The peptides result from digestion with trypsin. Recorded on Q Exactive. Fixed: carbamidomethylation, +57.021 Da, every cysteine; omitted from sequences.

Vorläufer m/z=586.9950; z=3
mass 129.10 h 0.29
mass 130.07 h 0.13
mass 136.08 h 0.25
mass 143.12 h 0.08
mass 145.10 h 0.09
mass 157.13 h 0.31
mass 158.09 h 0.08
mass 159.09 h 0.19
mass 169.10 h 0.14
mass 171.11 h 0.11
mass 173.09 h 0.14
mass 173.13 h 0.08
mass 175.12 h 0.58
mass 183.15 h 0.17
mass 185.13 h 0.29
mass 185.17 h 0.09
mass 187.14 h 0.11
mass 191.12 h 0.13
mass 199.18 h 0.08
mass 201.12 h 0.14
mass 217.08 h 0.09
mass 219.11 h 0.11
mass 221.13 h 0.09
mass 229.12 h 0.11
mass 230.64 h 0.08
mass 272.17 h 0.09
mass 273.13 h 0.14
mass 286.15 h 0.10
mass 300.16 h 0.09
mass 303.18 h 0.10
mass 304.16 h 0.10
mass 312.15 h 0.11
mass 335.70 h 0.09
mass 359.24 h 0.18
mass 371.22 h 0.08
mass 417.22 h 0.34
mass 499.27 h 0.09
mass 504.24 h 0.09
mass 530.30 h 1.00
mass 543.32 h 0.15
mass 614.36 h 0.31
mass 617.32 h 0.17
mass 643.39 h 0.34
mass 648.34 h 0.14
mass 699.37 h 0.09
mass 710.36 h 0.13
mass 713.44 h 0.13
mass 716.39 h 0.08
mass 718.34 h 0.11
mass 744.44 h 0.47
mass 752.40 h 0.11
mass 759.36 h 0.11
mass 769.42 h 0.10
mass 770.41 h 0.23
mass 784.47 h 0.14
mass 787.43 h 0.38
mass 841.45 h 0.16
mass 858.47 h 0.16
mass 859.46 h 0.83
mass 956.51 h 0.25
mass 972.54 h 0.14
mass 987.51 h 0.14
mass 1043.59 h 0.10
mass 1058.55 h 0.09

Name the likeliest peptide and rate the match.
{"QTGKTTVAIDTIINQR": "99%"}

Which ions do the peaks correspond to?
* 175.12 = y1
* 303.18 = y2
* 417.22 = y3
* 530.30 = y4
* 643.39 = y5
* 744.44 = y6
* 859.46 = y7
* 972.54 = y8
* 1043.59 = y9
* 617.32 = b6
* 716.39 = b7
* 787.43 = b8
* 158.09 = y1-NH3
* 286.15 = y2-NH3
* 841.45 = y7-H2O
* 699.37 = b7-NH3
* 769.42 = b8-H2O
* 770.41 = b8-NH3
* 499.27 = b10-H2O²⁺
* 143.12 = int(VA-CO)
* 157.13 = int(AI-CO)
* 171.11 = int(VA)
* 173.13 = int(TV-CO)
* 185.13 = int(AI)
* 201.12 = int(TV)
* 217.08 = int(DT)
* 229.12 = int(ID)
* 300.16 = int(AID)

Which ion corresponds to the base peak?
The peak at m/z 530.30 comes from y4, that is, the last 4 residues (INQR), charge 1+.

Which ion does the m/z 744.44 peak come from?
Peak at m/z 744.44, assigned y6: the last 6 residues (TIINQR), charge 1+.

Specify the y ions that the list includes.
y1, y2, y3, y4, y5, y6, y7, y8 and y9.